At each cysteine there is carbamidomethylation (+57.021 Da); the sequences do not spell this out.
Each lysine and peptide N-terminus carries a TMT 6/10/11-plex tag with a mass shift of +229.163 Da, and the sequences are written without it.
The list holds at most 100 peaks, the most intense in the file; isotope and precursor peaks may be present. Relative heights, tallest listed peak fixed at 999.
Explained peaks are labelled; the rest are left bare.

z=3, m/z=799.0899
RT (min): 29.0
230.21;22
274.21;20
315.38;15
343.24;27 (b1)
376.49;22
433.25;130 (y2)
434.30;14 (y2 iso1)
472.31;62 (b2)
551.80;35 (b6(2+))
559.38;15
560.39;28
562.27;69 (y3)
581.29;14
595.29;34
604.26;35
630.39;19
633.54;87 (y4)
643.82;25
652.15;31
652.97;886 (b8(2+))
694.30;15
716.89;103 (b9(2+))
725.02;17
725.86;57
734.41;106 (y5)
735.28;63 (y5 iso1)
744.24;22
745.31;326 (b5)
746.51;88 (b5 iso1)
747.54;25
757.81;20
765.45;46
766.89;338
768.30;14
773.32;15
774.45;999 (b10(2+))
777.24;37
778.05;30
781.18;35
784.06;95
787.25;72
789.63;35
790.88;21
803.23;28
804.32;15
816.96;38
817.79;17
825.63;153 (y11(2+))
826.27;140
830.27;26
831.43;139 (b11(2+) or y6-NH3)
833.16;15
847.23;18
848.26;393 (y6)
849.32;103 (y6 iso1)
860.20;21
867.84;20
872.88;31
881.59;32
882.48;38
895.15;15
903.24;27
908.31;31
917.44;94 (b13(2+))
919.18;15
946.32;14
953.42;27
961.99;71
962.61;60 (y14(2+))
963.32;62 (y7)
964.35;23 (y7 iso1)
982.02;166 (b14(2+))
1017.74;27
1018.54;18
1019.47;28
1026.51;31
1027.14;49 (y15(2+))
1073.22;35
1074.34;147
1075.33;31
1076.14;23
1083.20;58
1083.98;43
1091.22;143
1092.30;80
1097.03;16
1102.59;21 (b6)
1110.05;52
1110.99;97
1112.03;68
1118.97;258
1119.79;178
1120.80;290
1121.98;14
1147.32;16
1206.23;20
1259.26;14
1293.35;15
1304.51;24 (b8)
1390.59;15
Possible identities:
* LESADKSDQN[Deamidated]NTAEGK - high, 85%
* LESADKSDQNN[Deamidated]TAEGK - very low, 10%
The fragments leave the site open.
Chemical formula: C91[13C]12H170N23[15N]3O38

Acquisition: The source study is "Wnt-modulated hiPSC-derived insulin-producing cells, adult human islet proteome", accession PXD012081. Biological source: Homo sapiens. Recorded for this sample: run type: fraction series; material: hiPSC-derived pancreatic endocrine cells and adult pancreatic islets (mixed in TMT pool); extract: basic pH reversed-phase peptide fraction. Digestion was done with trypsin. Spectra were recorded on Orbitrap Fusion using CID fragmentation. Fragment tolerance: 0.5 m/z.